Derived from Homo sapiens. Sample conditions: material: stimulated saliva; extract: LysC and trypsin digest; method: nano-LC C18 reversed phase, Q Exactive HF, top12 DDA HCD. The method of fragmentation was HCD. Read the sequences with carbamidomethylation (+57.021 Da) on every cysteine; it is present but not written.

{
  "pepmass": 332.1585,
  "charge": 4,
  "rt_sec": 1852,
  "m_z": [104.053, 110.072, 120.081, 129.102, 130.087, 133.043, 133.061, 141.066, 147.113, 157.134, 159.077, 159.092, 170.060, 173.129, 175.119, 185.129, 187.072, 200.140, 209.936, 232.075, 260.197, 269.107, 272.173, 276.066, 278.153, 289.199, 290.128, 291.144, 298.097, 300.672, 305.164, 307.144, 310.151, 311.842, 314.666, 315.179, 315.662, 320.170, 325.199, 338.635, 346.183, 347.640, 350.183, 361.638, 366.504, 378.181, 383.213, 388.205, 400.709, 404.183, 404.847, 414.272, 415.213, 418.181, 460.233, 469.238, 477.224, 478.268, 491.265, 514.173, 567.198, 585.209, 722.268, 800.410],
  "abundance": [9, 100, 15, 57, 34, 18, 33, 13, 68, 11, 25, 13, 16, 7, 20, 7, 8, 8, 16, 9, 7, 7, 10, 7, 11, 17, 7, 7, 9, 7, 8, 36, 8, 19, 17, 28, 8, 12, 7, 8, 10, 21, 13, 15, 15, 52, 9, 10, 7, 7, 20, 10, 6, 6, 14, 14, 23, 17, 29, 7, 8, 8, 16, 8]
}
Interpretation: IDCHTAHIACK
Match confidence: 50%
Alternative assignments: LDCHTAHIACK 50%
I/L variants: identical fragment masses.
Measured neutral mass: 1324.605 Da
Explained peaks (best match):
m/z 147.11: y1
m/z 307.14: y2
m/z 378.18: y3
m/z 491.27: y4
m/z 314.67: y5^2+
m/z 350.18: y6^2+
m/z 800.41: y7
m/z 400.71: y7^2+
m/z 469.24: y8^2+
m/z 366.50: y9^3+
m/z 404.85: y10^3+
m/z 418.18: b7^2+
m/z 129.10: y1-H2O
m/z 130.09: y1-NH3
m/z 460.23: y8-H2O^2+
m/z 157.13: int. IA-CO
m/z 185.13: int. IA
m/z 232.08: int. AC
m/z 276.07: int. DC
m/z 298.10: int. CH
m/z 310.15: int. HTA
m/z 514.17: int. DCHT
m/z 110.07: immonium H
m/z 133.04: immonium C(cam)